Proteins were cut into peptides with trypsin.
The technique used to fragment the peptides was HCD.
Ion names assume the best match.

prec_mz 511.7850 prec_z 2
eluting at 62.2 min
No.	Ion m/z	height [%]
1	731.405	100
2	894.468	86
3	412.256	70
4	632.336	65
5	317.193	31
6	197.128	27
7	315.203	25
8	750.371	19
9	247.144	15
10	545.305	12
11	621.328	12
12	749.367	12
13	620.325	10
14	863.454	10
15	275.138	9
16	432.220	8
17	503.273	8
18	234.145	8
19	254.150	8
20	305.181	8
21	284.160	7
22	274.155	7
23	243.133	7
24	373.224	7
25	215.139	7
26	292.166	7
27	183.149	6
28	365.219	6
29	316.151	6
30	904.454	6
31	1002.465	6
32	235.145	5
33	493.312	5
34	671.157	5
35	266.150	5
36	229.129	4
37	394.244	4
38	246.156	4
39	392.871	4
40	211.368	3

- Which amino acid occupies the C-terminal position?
  Arginine, i.e. R.

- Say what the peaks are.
  229.129 y2-NH3+ | 246.156 y2+ | 274.155 b2-H2O+ | 275.138 b2-NH3+ | 292.166 b2+ | 316.151 internal-SLD | 317.193 y3+ | 373.224 b3-H2O+ | 432.220 y4+ | 503.273 prec-NH3++ | 545.305 y5+ | 632.336 y6+ | 731.405 y7+ | 894.468 y8+

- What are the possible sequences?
  KYVSLDAAR (confidence 0.99)

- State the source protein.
  Methionine synthase (metH, Q8KBD1), residues 902 to 910.

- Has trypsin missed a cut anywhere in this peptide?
  Total missed: 1 (after K1).

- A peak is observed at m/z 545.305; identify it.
  m/z 545.305: y5+, the last 5 residues (LDAAR), charge 1+.